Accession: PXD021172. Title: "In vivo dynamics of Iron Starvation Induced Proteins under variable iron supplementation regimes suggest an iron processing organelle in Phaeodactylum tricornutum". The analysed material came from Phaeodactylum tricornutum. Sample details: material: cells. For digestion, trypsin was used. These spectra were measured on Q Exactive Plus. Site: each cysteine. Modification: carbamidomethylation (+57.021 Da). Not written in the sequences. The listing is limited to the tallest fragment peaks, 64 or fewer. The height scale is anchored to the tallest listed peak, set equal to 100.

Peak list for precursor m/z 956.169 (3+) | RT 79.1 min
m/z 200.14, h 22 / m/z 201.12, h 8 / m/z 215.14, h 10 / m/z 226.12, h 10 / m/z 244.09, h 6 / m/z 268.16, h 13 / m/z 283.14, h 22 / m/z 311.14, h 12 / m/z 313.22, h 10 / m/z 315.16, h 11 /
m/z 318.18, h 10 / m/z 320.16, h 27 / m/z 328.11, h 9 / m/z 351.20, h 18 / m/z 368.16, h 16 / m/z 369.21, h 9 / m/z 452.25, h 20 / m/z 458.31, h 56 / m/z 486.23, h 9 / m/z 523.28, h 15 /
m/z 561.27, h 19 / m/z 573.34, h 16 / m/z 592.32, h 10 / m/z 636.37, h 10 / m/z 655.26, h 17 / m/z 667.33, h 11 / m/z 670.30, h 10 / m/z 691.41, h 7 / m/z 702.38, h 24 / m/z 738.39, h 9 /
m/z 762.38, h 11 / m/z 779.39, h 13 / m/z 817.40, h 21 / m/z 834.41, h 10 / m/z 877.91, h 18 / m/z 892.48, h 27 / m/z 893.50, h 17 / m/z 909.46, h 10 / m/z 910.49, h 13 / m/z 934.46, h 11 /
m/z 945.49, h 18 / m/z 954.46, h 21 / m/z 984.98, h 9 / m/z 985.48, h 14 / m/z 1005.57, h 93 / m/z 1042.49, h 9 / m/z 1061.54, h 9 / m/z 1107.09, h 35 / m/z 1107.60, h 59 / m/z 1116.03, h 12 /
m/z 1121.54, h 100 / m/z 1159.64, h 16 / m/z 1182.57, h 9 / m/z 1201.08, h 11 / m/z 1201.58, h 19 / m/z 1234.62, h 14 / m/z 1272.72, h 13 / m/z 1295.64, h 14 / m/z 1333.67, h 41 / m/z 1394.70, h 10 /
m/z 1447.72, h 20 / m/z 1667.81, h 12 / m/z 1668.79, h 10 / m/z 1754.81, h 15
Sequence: NSLLVDHLLPGLTTSALPDDSALASFAK
Match confidence: probable
Modified residues: none
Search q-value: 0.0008
Protein's organism: Phaeodactylum tricornutum
Order not shown by the fragments: N1-L3, L4-L8, P10-G11, T13-A16, P18-D19, D20-A22, S25-K28
Fragment matches: 452.25 (y4); 523.28 (y5 +A); 636.37 (y6 +L); 909.46 (y9 +DSA); 1121.54 (y11 +PD); 561.27 (y11++); 1234.62 (y12 +L); 315.16 (b3 +NSL); 892.48 (b8); 1005.57 (b9 +L); 1159.64 (b11 +PG); 1272.72 (b12 +L); 200.14 (y2-H2O); 201.12 (y2-NH3); 268.16 (internal LPG); 328.11 (internal PDD); 369.21 (internal PGLT)